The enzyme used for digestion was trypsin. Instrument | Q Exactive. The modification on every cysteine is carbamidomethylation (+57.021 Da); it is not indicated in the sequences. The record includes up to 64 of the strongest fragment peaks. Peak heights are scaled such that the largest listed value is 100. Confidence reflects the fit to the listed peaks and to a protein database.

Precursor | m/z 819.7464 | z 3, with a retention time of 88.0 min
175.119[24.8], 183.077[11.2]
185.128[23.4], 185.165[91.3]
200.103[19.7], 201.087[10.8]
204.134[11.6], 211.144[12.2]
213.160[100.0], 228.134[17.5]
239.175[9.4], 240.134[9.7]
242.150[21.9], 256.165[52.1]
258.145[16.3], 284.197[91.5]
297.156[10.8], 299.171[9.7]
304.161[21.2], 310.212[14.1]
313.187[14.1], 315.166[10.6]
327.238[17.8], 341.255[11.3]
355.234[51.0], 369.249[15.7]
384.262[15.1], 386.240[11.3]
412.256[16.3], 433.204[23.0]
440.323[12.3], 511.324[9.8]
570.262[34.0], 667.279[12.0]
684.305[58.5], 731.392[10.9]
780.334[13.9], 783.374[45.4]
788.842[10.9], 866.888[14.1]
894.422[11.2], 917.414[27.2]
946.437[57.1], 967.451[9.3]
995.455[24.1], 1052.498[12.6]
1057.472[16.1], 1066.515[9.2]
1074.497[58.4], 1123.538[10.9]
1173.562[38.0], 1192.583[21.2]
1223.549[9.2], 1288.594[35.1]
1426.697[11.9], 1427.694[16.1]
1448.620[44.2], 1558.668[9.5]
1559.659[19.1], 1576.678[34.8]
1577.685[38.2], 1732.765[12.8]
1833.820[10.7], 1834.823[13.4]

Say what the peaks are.
175.119 is y1; 185.128 is internal LA; 185.165 is a2; 213.160 is b2; 228.134 is internal VQ; 240.134 is internal GVT-H2O; 242.150 is internal ALG; 256.165 is internal LAA; 258.145 is internal GVT; 284.197 is b3; 304.161 is y2; 313.187 is internal AALG; 315.166 is internal GVTG; 327.238 is a4; 355.234 is b4; 369.249 is internal LAAL; 433.204 is y3; 570.262 is y4; 667.279 is y5-NH3; 684.305 is y5; 780.334 is y12-NH3²⁺; 783.374 is y6; 788.842 is y12²⁺; 866.888 is y14²⁺; 917.414 is y15²⁺; 946.437 is y7; 995.455 is y17²⁺; 1057.472 is y8-NH3; 1074.497 is y8; 1173.562 is y9; 1288.594 is y10; 1448.620 is y11; 1558.668 is y12-H2O; 1559.659 is y12-NH3; 1576.678 is y12; 1577.685 is y12 M+1; 1732.765 is y14; 1833.820 is y15; 1834.823 is y15 M+1

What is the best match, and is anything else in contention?
VLAALGVTGVQCDVQYVNHEER
How sure: 99%
Alternative assignments: nothing close

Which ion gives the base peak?
The ion at m/z 213.160 is b2, corresponding to the first 2 residues (VL), charge 1+.